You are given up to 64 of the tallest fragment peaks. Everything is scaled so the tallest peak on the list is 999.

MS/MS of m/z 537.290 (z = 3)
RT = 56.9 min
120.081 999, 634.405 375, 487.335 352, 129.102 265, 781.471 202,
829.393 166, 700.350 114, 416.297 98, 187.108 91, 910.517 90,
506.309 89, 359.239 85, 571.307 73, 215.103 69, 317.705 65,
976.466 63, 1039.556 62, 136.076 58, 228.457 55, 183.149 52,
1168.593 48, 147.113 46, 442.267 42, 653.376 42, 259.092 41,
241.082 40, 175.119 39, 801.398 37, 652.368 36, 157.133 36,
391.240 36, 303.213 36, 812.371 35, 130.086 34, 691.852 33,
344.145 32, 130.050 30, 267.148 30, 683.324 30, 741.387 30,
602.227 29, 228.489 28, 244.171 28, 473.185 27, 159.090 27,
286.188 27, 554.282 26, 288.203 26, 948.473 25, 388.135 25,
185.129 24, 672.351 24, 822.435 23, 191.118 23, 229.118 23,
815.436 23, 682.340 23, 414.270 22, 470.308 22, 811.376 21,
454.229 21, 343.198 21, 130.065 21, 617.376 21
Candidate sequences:
1. KVDVEEEFFALRK (confidence 99%)
Calculated monoisotopic mass: 1608.8512 Da; Explained intensity: 84%; Bonds covered: 12 of 12; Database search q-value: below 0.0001; Source protein: Proliferation marker protein Ki-67 (MKI67, P46013); Protein positions: 1517-1529; Precursor neutral mass: 1608.848 Da; Residues whose order the peaks leave open: none
Annotation:
immonium F 120.081
y1-H2O 129.102
y1-NH3 130.086
y1 147.113
internal-AL-CO 157.133
internal-AL 185.129
internal-VD-CO 187.108
internal-VD 215.103
internal-VE 229.118
internal-EE-H2O 241.082
y4++ 244.171
internal-EE 259.092
y2-NH3 286.188
y2 303.213
y5++ 317.705
b3 343.198
internal-DVE 344.145
internal-EEE 388.135
y6++ 391.240
a4 414.270
y3 416.297
b4 442.267
y4-NH3 470.308
internal-DVEE 473.185
y4 487.335
b5-NH3 554.282
b5 571.307
y5-NH3 617.376
y5 634.405
a6 672.351
b6-H2O 682.340
b6-NH3 683.324
y11++ 691.852
b6 700.350
y12++ 741.387
y6 781.471
a7 801.398
b7-H2O 811.376
b7-NH3 812.371
b7 829.393
y7 910.517
a8 948.473
b8 976.466
y8 1039.556
y9 1168.593

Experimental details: Species of origin: Homo sapiens. Sample details: strain: HEK-293T; material: nuclear extract; extract: mNeonGreen-Trap immunoprecipitation. The digestion used trypsin. Fragmentation was carried out by HCD, with Orbitrap Exploris 480 as the instrument.